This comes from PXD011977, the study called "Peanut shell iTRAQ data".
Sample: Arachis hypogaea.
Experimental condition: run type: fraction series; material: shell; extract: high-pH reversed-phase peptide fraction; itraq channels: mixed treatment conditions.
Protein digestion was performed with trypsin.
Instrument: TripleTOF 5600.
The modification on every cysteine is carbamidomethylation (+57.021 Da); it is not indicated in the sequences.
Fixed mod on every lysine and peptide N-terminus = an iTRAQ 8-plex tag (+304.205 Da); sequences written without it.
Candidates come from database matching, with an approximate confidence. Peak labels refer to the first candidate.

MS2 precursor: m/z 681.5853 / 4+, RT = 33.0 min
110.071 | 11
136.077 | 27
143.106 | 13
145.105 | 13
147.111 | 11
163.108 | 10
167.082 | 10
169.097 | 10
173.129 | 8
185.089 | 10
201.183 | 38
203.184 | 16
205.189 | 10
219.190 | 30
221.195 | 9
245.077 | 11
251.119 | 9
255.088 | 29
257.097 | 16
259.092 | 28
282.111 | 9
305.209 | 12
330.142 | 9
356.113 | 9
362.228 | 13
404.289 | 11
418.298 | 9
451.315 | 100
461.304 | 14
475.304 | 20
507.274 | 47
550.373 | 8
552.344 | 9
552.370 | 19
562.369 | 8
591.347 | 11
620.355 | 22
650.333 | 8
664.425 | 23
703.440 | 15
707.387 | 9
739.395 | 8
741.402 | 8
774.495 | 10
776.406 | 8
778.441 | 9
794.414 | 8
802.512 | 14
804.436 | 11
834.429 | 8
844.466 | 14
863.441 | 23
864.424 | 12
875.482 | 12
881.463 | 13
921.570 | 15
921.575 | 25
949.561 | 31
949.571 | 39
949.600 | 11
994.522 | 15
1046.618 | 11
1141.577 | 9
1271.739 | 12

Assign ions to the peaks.
y1 +K (451.315), y3 +NV (664.425), y6 +ADV (949.561), b2 +SD (507.274), b3 +L (620.355), b4 +S (707.387), b5 +S (794.414), b6 +S (881.463), b7 +I (994.522), b5-18 (776.406), b6-18 (863.441)

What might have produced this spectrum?
SDLSSSIFMEDEEADVNVK
Confidence: 99%
Likely co-fragmented peptide: RLEVFPPQSTLDPSIYGDQTSTITK, 5+, precursor 681.17. Ions: b3 (703.440), b4 (802.512), b5 (949.571), b8 (1271.739)